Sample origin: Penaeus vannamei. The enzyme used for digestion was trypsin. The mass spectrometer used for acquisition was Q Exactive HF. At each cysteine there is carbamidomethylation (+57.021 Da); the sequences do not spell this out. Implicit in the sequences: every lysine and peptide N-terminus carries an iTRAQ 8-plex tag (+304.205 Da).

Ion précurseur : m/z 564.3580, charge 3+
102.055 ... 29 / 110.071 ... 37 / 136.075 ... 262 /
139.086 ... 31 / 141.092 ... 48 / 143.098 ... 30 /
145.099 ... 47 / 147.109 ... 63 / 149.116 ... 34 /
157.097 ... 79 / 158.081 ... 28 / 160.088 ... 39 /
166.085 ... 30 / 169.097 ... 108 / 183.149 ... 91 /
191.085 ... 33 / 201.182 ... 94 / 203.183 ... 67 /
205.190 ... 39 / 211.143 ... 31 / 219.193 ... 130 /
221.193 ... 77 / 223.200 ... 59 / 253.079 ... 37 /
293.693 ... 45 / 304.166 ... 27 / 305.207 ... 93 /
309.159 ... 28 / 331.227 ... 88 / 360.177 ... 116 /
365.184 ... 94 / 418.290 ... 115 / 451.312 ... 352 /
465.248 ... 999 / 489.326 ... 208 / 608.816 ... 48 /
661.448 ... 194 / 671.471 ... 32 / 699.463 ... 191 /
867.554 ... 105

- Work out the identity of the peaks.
  - 136.075: imm Y
- 305.207: whole tag
- 331.227: y3++
- 418.290: b1
- 451.312: y1
- 489.326: b2
- 661.448: y3
- 671.471: a4
- 699.463: b4
- 867.554: b6

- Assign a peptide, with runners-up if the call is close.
  LAPLPAYPIK
Posterior probability: 0.99